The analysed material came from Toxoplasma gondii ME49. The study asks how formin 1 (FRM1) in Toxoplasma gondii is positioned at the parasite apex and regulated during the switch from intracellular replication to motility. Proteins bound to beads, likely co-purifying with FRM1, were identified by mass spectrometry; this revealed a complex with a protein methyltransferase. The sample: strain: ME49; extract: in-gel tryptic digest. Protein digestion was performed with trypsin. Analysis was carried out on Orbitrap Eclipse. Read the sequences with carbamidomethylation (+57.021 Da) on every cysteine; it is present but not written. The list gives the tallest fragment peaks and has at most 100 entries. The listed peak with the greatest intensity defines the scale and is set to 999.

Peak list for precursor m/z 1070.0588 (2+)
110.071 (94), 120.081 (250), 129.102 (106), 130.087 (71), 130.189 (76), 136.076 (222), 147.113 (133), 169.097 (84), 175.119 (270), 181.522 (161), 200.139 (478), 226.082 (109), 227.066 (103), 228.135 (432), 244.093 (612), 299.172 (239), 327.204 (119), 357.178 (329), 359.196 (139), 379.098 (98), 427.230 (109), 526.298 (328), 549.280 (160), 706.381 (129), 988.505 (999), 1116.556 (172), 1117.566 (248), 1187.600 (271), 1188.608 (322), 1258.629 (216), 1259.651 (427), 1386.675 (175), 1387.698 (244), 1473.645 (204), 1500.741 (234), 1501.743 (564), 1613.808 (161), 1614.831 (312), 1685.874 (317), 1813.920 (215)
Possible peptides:
* NIVQAINQAAQPWGVTCLR [99%]
Theoretical neutral mass: 2138.1055 Da
Matched intensity: 47%
Organism: Toxoplasma gondii
Measured neutral mass: 2138.103 Da
Order not shown by the fragments: N1-I2, Q4-A5, P12-V15, T16-L18
Peak identities: y1 = 175.12; y4 = 549.28; y8 = 988.51; y9 = 1116.56; y10 = 1187.60; y11 = 1258.63; y12 = 1386.68; y13 = 1500.74; y14 = 1613.81; b2 = 228.14; b3 = 327.20; b5 = 526.30; a2 = 200.14; internal VQA = 299.17; internal QAIN = 427.23; y10 M+1 = 1188.61